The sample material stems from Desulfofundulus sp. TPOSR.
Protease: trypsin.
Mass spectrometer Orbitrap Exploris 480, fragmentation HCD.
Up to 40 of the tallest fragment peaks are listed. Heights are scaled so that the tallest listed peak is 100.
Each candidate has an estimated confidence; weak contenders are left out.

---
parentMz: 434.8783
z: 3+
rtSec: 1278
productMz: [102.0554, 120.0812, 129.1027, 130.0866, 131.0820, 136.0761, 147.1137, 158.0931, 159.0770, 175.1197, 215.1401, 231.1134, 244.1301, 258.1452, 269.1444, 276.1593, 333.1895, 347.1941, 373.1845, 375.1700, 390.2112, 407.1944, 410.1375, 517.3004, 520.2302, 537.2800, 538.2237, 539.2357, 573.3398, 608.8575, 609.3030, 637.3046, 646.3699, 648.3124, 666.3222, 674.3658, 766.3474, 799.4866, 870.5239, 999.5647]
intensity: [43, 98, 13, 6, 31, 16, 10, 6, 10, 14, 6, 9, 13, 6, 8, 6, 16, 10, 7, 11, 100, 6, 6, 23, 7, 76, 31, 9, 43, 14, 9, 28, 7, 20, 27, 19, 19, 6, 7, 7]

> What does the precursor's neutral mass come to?
The expression (m/z − 1.00728) × 3 evaluates to 1301.613 Da.

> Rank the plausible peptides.
KDMYVEFGGTR (0.99)

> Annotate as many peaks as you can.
{"175.1197": "y1 +R", "333.1895": "y3 +GT", "390.2112": "y4 +G", "537.2800": "y5 +F", "269.1444": "y5^2", "666.3222": "y6 +E", "244.1301": "b2 +KD", "375.1700": "b3 +M", "637.3046": "b5 +YV", "766.3474": "b6 +E", "158.0931": "y1-NH3", "373.1845": "y4-NH3", "648.3124": "y6-H2O", "520.2302": "b4-H2O", "131.0820": "internal GT-CO", "159.0770": "internal GT", "410.1375": "internal DMY", "102.0554": "imm. E", "120.0812": "imm. F", "136.0761": "imm. Y"}

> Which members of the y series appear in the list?
y1, y3, y4, y5 and y6.

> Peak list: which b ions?
b2, b3, b5 and b6.

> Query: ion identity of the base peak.
The peak at m/z 390.2112 is the ion y4, which here means the last 4 residues (GGTR), charge 1+.

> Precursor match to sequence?
Referenced to the computed m/z of 434.8764, the error is +4.3 ppm.